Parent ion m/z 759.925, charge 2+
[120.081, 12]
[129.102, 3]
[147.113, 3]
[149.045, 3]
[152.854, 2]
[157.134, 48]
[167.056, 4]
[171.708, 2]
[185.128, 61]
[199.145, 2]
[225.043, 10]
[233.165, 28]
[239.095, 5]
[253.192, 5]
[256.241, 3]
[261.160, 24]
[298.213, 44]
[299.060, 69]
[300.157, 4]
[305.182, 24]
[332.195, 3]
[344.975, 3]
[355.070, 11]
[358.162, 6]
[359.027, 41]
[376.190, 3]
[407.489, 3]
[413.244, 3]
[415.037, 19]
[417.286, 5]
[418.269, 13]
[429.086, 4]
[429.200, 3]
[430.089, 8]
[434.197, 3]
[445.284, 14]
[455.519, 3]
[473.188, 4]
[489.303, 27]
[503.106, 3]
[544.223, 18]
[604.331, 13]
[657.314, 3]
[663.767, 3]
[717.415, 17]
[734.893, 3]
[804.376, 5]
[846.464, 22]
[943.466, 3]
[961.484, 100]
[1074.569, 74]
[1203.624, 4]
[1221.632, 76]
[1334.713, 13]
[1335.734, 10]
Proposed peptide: AIIFIDELDAIGTK
Match probability: 0.99
Mods: none
Calculated mass: 1517.8341 Da
Matched intensity: 72%
Bonds covered: 11 of 13
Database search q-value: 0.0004
Precursor neutral mass: 1517.835 Da
Termini: one end was not made by the enzyme
Order not fixed by the main ion series: A1-I2, G12-T13
Ion assignments: 147.113: y1+; 305.182: y3+; 418.269: y4+; 489.303: y5+; 604.331: y6+; 717.415: y7+; 846.464: y8+; 961.484: y9+; 1074.569: y10+; 1221.632: y11+; 1334.713: y12+; 185.128: b2+; 298.213: b3+; 445.284: b4+; 129.102: y1-H2O+; 943.466: y9-H2O+; 1203.624: y11-H2O+; 157.134: a2+; 417.286: a4+; 233.165: int(IF-CO); 261.160: int(IF); 300.157: int(LDA); 358.162: int(IDE); 376.190: int(FID); 429.200: int(ELDA); 473.188: int(DELD); 120.081: F immonium

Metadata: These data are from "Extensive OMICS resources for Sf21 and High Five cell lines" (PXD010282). The study covers Spodoptera frugiperda and Trichoplusia ni. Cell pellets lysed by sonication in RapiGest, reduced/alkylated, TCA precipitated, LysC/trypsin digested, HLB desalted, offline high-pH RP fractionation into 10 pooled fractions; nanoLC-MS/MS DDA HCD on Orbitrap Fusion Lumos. Experimental condition: strain: High Five; material: cells; extract: tryptic peptides, high pH reversed-phase prefractionated; method: MaxQuant Andromeda peak list, HCD FTMS. The proteins underwent trypsin digestion. Multiply charged fragments may be listed at their singly charged m/z, since the data were charge-deconvoluted.